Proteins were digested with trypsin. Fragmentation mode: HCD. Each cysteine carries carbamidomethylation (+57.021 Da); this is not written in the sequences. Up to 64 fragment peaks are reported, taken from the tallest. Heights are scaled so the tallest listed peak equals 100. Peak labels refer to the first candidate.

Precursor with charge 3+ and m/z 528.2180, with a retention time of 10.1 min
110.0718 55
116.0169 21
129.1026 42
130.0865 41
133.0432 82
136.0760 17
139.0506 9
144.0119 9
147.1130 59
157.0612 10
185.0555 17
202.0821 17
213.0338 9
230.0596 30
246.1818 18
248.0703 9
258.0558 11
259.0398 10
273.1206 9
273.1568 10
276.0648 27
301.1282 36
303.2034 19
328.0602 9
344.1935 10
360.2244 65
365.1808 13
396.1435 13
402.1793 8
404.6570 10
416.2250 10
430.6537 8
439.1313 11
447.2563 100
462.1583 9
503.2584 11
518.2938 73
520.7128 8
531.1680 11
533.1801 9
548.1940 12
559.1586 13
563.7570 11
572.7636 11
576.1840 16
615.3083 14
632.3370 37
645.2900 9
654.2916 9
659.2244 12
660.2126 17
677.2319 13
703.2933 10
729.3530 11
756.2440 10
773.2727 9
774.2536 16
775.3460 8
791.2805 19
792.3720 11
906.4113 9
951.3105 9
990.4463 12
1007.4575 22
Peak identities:
147.1130	y1
246.1818	y2
303.2034	y3
360.2244	y4
447.2563	y5
518.2938	y6
632.3370	y7
792.3720	y8
906.4113	y9
1007.4575	y10
572.7636	y11 2+
654.2916	y12 2+
276.0648	b2
439.1313	b3
576.1840	b4
677.2319	b5
791.2805	b6
396.1435	b6 2+
951.3105	b7
533.1801	b8 2+
129.1026	y1-H2O
130.0865	y1-NH3
615.3083	y7-NH3
775.3460	y8-NH3
563.7570	y11-H2O 2+
645.2900	y12-H2O 2+
703.2933	y13-NH3 2+
258.0558	b2-H2O
659.2244	b5-H2O
773.2727	b6-H2O
774.2536	b6-NH3
133.0432	a1
248.0703	a2
548.1940	a4
202.0821	int(SGG)
273.1206	int(NAS)
301.1282	int(YH)
402.1793	int(YHT)
110.0718	Imm-H
136.0760	Imm-Y
Assignment: CDYHTNCNASGGVK
Estimated probability: 99%
Modified residues: only the fixed ones
Chemical formula: C62H95N21O24S2
Calculated monoisotopic mass: 1581.6300 Da
Error: +1.4 ppm
Bonds covered: 12 of 13
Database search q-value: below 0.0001
Neutral mass: 1581.632 Da
Stretches of unproven order: C1-D2